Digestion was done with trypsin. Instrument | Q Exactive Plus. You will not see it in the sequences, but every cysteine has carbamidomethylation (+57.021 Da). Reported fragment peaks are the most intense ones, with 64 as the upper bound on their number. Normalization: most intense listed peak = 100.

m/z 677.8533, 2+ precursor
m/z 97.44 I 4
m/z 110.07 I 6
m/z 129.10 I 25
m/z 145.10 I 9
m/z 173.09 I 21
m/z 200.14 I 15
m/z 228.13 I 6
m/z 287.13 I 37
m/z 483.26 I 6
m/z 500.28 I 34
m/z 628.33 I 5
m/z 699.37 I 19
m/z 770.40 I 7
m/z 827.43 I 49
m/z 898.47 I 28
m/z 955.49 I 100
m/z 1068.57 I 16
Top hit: TANLGAGAAQPLRD
Match confidence: probable, 90%
Mods: none | Mass error: -5.9 ppm | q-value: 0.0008 | Cleavage: one end was not made by the enzyme | Residues the ladder does not order: T1-A2, P11-D14
Peaks accounted for:
145.10 a2
173.09 b2
200.14 internal NL-CO
228.13 internal NL
287.13 b3
483.26 y4-NH3
500.28 y4
628.33 y5
699.37 y6
770.40 y7
827.43 y8
898.47 y9
955.49 y10
1068.57 y11